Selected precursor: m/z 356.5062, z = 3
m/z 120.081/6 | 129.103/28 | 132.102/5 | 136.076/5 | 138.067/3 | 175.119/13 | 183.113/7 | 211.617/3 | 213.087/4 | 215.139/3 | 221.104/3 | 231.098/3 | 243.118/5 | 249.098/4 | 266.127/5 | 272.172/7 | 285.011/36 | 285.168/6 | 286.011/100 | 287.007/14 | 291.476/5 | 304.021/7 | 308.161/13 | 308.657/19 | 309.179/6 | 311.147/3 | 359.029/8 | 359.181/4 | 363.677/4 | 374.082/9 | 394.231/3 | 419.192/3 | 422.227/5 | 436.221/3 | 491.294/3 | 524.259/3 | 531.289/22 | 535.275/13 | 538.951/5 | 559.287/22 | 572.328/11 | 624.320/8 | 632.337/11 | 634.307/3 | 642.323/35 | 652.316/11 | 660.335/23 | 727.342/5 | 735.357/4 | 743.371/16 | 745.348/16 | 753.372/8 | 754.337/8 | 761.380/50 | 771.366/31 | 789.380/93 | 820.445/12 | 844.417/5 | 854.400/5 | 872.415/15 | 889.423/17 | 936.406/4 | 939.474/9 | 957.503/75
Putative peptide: HQRHTEM[+15.9949]I
Assignment confidence: 0.99
Runners-up: none close
Modified residues: oxidation on M7
Mass error: -1.0 ppm
Explained intensity: 38%
Order not fixed by the main ion series: H1-Q2
Assigned peaks: 132.102 (y1), 211.617 (b3(2+)), 215.139 (y2-64), 249.098 (b2-17), 266.127 (b2), 394.231 (a3), 422.227 (b3), 524.259 (internal RHTE), 531.289 (a4), 559.287 (b4), 632.337 (a5), 642.323 (b5-18), 660.335 (b5), 761.380 (a6), 771.366 (b6-18), 789.380 (b6), 872.415 (b7-64), 936.406 (b7)

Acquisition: Species: Homo sapiens. Recorded for this sample: material: lung tumor tissue; clinical group: non-small cell lung carcinoma; extract: MHC class I immunoprecipitation (W6/32), eluted peptides. Peptides analyzed as is, no protease digest. The instrument in this experiment was orbitrap.